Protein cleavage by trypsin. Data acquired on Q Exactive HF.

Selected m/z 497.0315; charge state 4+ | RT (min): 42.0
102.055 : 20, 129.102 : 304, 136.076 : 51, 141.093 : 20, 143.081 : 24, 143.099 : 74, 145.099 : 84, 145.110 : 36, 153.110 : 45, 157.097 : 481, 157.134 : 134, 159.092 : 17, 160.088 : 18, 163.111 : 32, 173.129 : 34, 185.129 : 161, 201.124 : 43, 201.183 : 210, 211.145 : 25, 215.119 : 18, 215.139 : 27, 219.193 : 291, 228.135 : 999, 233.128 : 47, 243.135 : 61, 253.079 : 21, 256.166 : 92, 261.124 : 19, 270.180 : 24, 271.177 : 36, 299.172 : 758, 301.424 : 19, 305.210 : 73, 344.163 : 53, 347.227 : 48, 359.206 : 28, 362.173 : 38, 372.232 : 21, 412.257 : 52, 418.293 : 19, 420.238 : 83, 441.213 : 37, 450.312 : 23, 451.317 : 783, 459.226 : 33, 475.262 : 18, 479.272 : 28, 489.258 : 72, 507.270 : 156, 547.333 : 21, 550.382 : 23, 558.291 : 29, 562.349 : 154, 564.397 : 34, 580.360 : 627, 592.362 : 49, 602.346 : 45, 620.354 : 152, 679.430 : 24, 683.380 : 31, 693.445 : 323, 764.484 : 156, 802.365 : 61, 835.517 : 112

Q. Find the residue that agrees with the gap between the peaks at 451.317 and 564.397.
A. The observed gap, 113.080, agrees with the residue mass of leucine or isoleucine (L/I), 113.084.

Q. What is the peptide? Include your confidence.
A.
* (itraq8)-DSLPPYTVEDLK(itraq8) - 99%

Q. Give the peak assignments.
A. 451.317 = y1, 507.270 = b2, 620.354 = b3, 420.238 = b1, 305.210 = cleaved tag, 489.258 = b2-H2O, 136.076 = imm. Y, 592.362 = a3, 602.346 = b3-H2O, 564.397 = y2, 683.380 = y9^2, 479.272 = a2, 679.430 = y3, 102.055 = imm. E

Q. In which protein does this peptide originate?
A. Hemocyanin subunit L2 (C7M84_018733, A0A423SGU8), residues 60 to 71 (not unique: other genes encoding it, 5).

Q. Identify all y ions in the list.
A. y1, y2, y3 and y9.